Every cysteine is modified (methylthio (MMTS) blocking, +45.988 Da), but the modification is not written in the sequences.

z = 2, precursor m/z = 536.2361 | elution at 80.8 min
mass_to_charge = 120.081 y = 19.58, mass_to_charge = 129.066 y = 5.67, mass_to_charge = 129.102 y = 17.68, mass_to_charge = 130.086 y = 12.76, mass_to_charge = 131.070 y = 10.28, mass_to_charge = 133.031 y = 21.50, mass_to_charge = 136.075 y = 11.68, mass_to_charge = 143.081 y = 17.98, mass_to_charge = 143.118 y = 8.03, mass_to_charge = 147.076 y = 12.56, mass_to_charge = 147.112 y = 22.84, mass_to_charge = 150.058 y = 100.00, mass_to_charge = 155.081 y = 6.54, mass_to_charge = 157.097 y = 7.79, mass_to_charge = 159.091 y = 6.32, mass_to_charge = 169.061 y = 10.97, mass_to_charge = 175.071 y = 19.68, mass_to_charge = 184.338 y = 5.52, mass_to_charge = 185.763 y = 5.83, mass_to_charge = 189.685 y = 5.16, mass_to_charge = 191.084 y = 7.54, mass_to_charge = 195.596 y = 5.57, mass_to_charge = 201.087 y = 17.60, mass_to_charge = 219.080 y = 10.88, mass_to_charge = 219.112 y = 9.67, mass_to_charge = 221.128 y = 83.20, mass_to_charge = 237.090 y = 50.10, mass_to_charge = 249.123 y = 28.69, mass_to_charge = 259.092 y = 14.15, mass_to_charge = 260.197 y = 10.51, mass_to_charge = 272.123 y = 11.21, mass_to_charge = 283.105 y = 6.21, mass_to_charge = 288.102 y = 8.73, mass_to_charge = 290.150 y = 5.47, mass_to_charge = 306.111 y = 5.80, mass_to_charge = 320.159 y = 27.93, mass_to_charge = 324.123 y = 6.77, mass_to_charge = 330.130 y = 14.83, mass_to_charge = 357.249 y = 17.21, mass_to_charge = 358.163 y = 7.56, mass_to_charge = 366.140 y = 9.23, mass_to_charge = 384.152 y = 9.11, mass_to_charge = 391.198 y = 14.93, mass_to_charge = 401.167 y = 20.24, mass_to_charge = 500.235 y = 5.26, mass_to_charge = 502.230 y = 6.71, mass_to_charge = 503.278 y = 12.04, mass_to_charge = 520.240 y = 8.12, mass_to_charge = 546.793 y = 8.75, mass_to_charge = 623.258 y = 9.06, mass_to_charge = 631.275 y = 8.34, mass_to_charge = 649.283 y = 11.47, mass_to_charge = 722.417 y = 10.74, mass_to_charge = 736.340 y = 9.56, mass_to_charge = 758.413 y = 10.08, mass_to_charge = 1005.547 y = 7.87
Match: TFAAEEVSSM, probability 99%
PTMs: none | Molecular formula: C45H70N10O18S | Calculated mass: 1070.4590 Da | Intensity explained: 64% | Backbone bonds with an ion: 8 of 9 | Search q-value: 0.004 | From protein: Uncharacterized protein (AXG93_3506s1130, A0A176VKF2) | Taxon: Marchantia polymorpha | Termini: one end was not made by the enzyme | Residues whose order the peaks leave open: T1-F2
Fragment matches: 150.058: y1 +M, 237.090: y2 +S, 324.123: y3 +S, 249.123: b2 +TF, 320.159: b3 +A, 391.198: b4 +A, 520.240: b5 +E, 649.283: b6 +E, 219.080: y2-18, 306.111: y3-18, 502.230: b5-18, 631.275: b6-18, 221.128: a2, 143.081: int(AA), 147.076: int(SS-28), 175.071: int(SS), 201.087: int(AE), 219.112: int(FA), 259.092: int(EE), 272.123: int(AAE), 290.150: int(FAA), 330.130: int(AEE), 358.163: int(EEV), 401.167: int(AAEE), 120.081: immonium F

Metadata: Origin (species): Marchantia polymorpha. The protein sample was treated with trypsin for digestion. Note that the data were acquired on Orbitrap Exploris 480 with HCD fragmentation.